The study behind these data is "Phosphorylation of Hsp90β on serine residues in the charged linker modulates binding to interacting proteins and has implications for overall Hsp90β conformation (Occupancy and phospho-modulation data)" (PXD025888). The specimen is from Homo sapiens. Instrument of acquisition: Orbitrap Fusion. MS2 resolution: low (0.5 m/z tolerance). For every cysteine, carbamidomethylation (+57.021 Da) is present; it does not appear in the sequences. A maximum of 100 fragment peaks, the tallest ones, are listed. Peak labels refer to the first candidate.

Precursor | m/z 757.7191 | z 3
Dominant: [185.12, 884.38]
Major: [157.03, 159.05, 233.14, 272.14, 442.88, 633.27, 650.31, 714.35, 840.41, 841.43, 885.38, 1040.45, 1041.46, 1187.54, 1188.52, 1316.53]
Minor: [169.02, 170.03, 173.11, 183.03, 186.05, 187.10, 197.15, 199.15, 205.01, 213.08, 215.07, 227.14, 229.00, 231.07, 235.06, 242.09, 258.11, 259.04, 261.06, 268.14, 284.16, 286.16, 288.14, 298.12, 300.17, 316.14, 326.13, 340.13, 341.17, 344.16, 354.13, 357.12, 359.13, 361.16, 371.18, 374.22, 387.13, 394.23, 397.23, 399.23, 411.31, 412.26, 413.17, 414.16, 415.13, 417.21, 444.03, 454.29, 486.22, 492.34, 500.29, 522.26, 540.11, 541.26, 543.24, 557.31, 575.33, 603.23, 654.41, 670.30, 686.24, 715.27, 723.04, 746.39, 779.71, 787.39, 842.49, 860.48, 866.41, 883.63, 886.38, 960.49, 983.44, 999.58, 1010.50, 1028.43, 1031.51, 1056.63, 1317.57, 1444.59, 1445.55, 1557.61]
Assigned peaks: 884.38 (y7), 185.12 (y1 or b2), 885.38 (y7 isotope), 1040.45 (y9), 442.88 (y7^2), 159.05 (immonium W), 1187.54 (y10), 157.03 (a2), 1316.53 (y11), 650.31 (y5), 714.35 (b6), 1041.46 (y9 isotope), 1188.52 (y10 isotope), 633.27 (y5-NH3), 272.14 (y2), 1317.57 (y11 isotope), 399.23 (b4), 359.13 (y3), 522.26 (y4), 787.39 (y6), 394.23 (y6^2), 723.04 (y12^2), 1444.59 (y12), 298.12 (b3), 983.44 (y8), 492.34 (y8^2), 779.71 (y13^2), 715.27 (b6 isotope), 341.17 (y3-H2O), 1445.55 (y12 isotope), 543.24 (b9^2), 500.29 (a5), 1557.61 (y13)
Likeliest peptide: LALTEWLQEFGVPHQYSSR(+10.01) [0.99]
Elemental formula: C98[13C]6H153N23[15N]4O30
Explained intensity: 50%
Bonds covered: 14 of 18
Protein: Protein O-GlcNAcase (OGA, O60502)
Location: 382-400
Precursor neutral mass: 2270.135 Da
Order not fixed by the main ion series: L1-L3, E5-W6, S18-R19